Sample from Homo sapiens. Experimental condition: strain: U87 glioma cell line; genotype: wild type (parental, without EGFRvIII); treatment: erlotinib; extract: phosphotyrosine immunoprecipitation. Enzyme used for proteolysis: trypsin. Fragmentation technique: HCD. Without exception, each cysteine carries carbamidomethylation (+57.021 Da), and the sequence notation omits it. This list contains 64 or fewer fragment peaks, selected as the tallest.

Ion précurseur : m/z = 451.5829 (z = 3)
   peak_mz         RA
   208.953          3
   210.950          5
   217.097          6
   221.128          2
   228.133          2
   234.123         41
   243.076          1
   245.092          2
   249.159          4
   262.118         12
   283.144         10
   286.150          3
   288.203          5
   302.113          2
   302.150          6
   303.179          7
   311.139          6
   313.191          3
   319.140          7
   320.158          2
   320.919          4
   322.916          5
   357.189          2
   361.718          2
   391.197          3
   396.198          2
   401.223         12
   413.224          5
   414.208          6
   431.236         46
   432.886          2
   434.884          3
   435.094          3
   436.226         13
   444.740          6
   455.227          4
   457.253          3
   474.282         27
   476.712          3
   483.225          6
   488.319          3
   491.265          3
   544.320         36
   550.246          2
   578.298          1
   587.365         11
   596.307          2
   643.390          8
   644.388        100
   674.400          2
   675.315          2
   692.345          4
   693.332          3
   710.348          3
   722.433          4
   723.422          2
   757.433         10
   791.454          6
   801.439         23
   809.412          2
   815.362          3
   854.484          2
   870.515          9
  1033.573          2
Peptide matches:
1. ATFYLNVLQQR | 99%
PTMs: none
Molecular formula: C62H97N17O17
Calculated mass: 1351.7248 Da
Precursor mass error: +1.5 ppm
Intensity explained: 32%
Backbone bonds with an ion: 7 of 10
From protein: Coatomer subunit gamma-2 (COPG2, Q9UBF2)
Measured neutral mass: 1351.727 Da
Peak assignments: 286.150 -> y2-NH3; 302.150 -> b3-H2O; 303.179 -> y2; 320.158 -> b3; 391.197 -> internal YLN; 413.224 -> y3-H2O; 414.208 -> y3-NH3; 431.236 -> y3; 455.227 -> a4; 483.225 -> b4; 544.320 -> y4; 578.298 -> b5-H2O; 596.307 -> b5; 643.390 -> y5; 692.345 -> b6-H2O; 693.332 -> b6-NH3; 710.348 -> b6; 757.433 -> y6; 809.412 -> b7; 870.515 -> y7; 1033.573 -> y8